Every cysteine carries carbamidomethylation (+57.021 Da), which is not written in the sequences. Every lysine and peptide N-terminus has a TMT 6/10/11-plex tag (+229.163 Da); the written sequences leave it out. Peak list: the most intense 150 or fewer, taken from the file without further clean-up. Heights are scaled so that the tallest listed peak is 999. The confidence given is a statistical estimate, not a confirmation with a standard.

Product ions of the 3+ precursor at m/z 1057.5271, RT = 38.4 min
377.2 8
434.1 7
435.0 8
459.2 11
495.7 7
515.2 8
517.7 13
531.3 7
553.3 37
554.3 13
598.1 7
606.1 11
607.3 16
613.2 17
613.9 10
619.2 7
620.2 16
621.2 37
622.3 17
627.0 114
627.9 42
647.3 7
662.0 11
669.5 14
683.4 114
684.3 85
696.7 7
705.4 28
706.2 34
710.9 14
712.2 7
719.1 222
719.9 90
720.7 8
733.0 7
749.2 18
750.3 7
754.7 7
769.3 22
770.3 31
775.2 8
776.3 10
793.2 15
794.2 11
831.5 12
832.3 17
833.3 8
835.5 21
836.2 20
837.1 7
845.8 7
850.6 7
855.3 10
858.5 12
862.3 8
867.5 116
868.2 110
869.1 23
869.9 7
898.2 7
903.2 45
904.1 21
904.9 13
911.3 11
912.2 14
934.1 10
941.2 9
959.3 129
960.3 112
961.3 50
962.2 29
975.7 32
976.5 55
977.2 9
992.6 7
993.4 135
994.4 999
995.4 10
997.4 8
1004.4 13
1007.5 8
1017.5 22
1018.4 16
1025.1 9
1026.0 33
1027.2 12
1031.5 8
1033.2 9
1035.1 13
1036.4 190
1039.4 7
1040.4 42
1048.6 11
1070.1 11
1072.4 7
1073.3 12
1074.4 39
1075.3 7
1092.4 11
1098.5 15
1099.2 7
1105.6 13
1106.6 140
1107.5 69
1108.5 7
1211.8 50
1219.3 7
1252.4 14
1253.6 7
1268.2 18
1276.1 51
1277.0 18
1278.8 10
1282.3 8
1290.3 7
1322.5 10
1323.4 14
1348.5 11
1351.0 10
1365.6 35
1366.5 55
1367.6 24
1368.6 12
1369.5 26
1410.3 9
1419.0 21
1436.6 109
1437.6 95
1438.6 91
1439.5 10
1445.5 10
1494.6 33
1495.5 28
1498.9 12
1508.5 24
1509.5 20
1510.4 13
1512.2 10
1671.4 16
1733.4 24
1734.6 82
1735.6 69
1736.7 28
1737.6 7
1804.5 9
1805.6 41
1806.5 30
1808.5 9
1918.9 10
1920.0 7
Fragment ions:
y7	959.3
y11	1508.5
y13 +PQ[+0.9840]	1734.6
y13++	867.5
y14 +A	1805.6
b6++	553.3
b7++ +F	627.0
b8 +I	1365.6
b8++	683.4
b9 +A	1436.6
b9++	719.1
b13++	976.5
b15++ +M[+15.9949]I	1106.6
b17++ +PI	1211.8
b18++ +E	1276.1
b5-NH3	1017.5
b5-NH3 M+1	1018.4
b9 M+1	1437.6
y11 M+1	1509.5
y13 M+1	1735.6
y14 M+1	1806.5
Interpretation: KCGETAFIAPQ[+0.9840]CEM[+15.9949]IPIEWVCR
Est. probability: 90%
Runners-up: none found
Formula: C133[13C]8H222N32[15N]2O40S4; Calculated mass: 3169.5475 Da; Share of listed intensity explained: 30%; Bond coverage: 9 of 21; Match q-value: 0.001; Source protein: Bifunctional phosphoribosylaminoimidazole carboxylase/phosphoribosylaminoimidazole succinocarboxamide synthetase (PAICS, P22234); Location: 80-101; Measured neutral mass: 3169.559 Da

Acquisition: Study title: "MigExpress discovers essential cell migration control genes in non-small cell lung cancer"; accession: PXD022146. Sampled organism(s): Homo sapiens. Conditions of this sample: material: cultured cells (cell lysate); medium: RPMI with 10% FBS. Protease: trypsin. These are CID spectra acquired on Orbitrap Fusion Lumos. Fragment masses are of low resolution, good to about 0.5 m/z.